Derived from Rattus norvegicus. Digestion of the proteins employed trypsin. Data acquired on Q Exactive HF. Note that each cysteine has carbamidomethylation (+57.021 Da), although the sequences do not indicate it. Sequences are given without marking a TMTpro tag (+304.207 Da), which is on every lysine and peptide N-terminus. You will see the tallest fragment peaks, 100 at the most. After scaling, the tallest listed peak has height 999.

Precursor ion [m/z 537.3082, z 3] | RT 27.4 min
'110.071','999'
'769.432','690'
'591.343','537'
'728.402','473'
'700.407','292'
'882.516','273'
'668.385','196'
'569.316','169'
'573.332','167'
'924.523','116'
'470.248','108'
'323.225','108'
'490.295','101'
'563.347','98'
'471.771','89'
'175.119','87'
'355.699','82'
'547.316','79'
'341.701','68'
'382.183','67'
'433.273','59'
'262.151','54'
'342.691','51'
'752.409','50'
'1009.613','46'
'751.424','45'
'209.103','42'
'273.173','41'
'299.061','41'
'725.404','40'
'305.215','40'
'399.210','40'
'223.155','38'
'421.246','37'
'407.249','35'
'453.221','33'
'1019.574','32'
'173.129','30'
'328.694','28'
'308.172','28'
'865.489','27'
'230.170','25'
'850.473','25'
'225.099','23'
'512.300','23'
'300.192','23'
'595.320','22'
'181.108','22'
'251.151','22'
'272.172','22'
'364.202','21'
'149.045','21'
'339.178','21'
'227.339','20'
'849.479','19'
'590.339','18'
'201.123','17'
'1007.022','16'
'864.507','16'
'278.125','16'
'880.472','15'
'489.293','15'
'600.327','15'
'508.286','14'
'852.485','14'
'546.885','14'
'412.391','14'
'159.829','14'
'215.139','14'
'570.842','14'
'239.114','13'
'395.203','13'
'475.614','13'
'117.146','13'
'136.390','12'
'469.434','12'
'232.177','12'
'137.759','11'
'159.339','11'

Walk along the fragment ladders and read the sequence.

Given a precursor m/z of 537.3082 and a charge of 3+, the neutral mass equals 1608.903 Da.

y series, read from the C-terminus, beginning at water plus a proton (19.018):
y1 175.119: +156.101 = R
y2 262.151: +87.032 = S
y3 399.210: +137.059 = H
y4 470.248: +71.038 = A
y5 569.316: +99.068 = V
y6 668.385: +99.069 = V
y7 769.432: +101.047 = T
y8 882.516: +113.084 = L/I
y9 1019.574: +137.058 = H
Subtract the last y ion from the whole peptide (MH+): 590.34 = an unresolved gap

Series: b; read from: N-terminus; start: a proton (1.007):
b1 433.273: +432.266 = Q with the terminal +304.21
b2 490.295: +57.022 = G
b3 591.343: +101.048 = T
b4 728.402: +137.059 = H

With a calculated mass of 1608.902 Da, QGTHITVVAHSR is the matched peptide. These steps cannot tell L from I.

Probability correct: 0.99
Annotated peaks:
| m/z | ion |
|---|---|
| 175.119 | y(1) |
| 262.151 | y(2) |
| 399.210 | y(3) |
| 470.248 | y(4) |
| 569.316 | y(5) |
| 668.385 | y(6) |
| 769.432 | y(7) |
| 882.516 | y(8) |
| 1019.574 | y(9) |
| 433.273 | b(1) |
| 490.295 | b(2) |
| 591.343 | b(3) |
| 728.402 | b(4) |
| 421.246 | b(5)^2+ |
| 471.771 | b(6)^2+ |
| 570.842 | b(8)^2+ |
| 382.183 | y(3)-17 |
| 453.221 | y(4)-17 |
| 751.424 | y(7)-18 |
| 752.409 | y(7)-17 |
| 864.507 | y(8)-18 |
| 865.489 | y(8)-17 |
| 573.332 | b(3)-18 |
| 355.699 | b(4)-18^2+ |
| 924.523 | b(6)-18 |
| 512.300 | b(7)-18^2+ |
| 563.347 | a(3) |
| 700.407 | a(4) |
| 173.129 | int(TV-28) |
| 181.108 | int(AH-28) |
| 201.123 | int(TV) |
| 209.103 | int(AH) |
| 215.139 | int(IT) |
| 223.155 | int(HI-28) |
| 225.099 | int(HS) |
| 239.114 | int(TH) |
| 251.151 | int(HI) |
| 300.192 | int(TVV) |
| 308.172 | int(VAH) |
| 395.203 | int(VAHS) |
| 110.071 | H immonium |
| 305.215 | whole tag |